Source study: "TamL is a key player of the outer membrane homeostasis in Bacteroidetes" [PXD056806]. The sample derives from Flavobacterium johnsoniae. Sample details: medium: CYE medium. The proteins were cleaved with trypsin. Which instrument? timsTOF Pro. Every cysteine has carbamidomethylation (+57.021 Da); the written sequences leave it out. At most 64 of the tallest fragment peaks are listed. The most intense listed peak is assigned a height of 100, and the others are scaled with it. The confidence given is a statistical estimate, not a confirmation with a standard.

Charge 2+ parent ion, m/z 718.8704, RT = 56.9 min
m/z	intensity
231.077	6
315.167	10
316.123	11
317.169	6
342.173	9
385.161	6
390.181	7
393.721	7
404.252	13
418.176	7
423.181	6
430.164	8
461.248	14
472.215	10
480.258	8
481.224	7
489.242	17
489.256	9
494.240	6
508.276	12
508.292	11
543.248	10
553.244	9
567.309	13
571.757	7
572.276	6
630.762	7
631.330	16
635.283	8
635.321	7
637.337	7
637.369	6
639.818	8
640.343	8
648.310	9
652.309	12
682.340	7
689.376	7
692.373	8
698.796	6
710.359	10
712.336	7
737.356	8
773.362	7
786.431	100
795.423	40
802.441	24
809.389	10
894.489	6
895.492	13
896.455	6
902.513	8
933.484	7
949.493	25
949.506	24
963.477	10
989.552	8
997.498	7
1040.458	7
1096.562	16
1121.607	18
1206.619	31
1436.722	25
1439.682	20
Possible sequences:
* NNSNLVLDYGISK (0.99)
Modified residues: none
Formula: C62H101N17O22
Monoisotopic mass: 1435.7307 Da
Matched intensity: 22%
Cleavages seen: 7 of 12
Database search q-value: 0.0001
Residues the ladder does not order: N1-S3, G10-K13
Fragment matches:
- 795.42: y7
- 1436.72: prec
- 1121.61: y10
- 404.25: y4
- 567.31: y5
- 316.12: b3
- 543.25: b5
- 710.36: prec-NH3 2+
- 989.55: y9-H2O
- 430.16: b4
- 682.34: y6
- 894.49: y8
Probable co-eluting peptide: VNQFYPDITVNK, 2+, precursor 719.37. Ions: b3 342.17, b4 489.24, b5 652.31, y6 689.38, y7 786.43, y8 949.49, y9 1096.56